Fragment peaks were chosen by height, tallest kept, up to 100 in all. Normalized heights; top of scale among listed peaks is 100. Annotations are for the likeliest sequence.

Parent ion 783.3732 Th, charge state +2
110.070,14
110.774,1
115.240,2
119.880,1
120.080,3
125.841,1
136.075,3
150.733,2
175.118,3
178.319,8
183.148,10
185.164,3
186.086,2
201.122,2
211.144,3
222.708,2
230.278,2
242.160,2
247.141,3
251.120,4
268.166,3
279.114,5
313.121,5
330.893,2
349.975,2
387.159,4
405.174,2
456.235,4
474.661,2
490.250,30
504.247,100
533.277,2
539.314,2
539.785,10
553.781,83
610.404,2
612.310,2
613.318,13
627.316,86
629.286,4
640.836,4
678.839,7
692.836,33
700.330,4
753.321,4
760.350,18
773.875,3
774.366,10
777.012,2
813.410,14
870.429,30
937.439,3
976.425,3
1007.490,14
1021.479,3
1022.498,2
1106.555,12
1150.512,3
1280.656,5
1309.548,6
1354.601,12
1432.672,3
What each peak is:
Imm-H: 110.070
Imm-F: 120.080
Imm-Y: 136.075
int(FM-CO): 251.120
int(FM): 279.114
y2: 313.121
b3: 387.159
b9^2: 504.247
b10^2: 553.781
b11^2: 627.316
b5: 629.286
b12^2: 692.836
b6: 700.330
precursor-H2O^2: 774.366
b7: 813.410
b8: 870.429
b9: 1007.490
b10: 1106.555
Proposed sequence: RDDLEALGHVFMY (99%)
Chemical formula: C70H104N18O21S; Calculated mass: 1564.7344 Da; Intensity explained: 68%; Bond coverage: 9 of 12; Peptide ends: one end was not made by the enzyme; Order taken from the database: R1-D3, L4-E5

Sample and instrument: Species listed for the study: Yarrowia lipolytica and Rhodotorula toruloides. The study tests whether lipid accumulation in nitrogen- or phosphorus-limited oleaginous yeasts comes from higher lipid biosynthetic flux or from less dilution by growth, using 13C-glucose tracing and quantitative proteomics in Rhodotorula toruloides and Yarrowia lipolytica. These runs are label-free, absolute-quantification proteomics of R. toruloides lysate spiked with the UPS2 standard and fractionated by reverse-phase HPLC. Recorded for this sample: strain: IFO0880; material: cells; method: label-free data-dependent acquisition, Orbitrap Fusion Lumos. Proteolytic enzyme: trypsin. How were the ions fragmented? By HCD.